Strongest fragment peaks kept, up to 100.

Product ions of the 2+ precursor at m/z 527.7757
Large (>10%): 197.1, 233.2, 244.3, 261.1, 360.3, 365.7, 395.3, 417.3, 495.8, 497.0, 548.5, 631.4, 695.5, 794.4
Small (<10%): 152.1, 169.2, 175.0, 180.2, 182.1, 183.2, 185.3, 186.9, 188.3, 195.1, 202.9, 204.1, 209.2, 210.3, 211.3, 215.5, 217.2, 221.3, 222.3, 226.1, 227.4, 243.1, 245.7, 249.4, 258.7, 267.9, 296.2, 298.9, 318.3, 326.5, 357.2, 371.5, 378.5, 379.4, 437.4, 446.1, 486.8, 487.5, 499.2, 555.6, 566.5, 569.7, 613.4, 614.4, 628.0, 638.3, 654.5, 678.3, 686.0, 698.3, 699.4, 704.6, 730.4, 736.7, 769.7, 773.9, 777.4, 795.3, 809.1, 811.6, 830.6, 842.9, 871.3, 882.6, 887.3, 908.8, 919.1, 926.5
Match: M[Oxidation]IVFMVNGK 0.99
Elemental formula: C47H79N11O12S2 | Calculated monoisotopic mass: 1053.5351 Da | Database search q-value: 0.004 | Source protein: Chemotaxis protein CheW (cheW, P39802) | Organism: Bacillus subtilis | Measured neutral mass: 1053.537 Da | Order not fixed by the main ion series: M1-I2, N7-K9
Annotation: y_7 (794.4); y_6 (695.5); b_3 (360.3); b_2 (261.1); a_2 (233.2); y_4 (417.3); y_5 (548.5); y_3 (318.3); b_5 (638.3); y_7 M+1 (795.3); b_2-H2O (243.1)

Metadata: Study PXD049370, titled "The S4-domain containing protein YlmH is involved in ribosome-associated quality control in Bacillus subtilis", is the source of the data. The biological source of the sample is Bacillus subtilis subsp. subtilis str. 168. Conditions of this sample: strain: 168; material: cells; medium: LB; extract: anti-FLAG affinity pull-down, in-gel tryptic digest. Digested with trypsin. These spectra were measured on Q Exactive Plus. Fragment masses are of low resolution, good to about 0.5 m/z.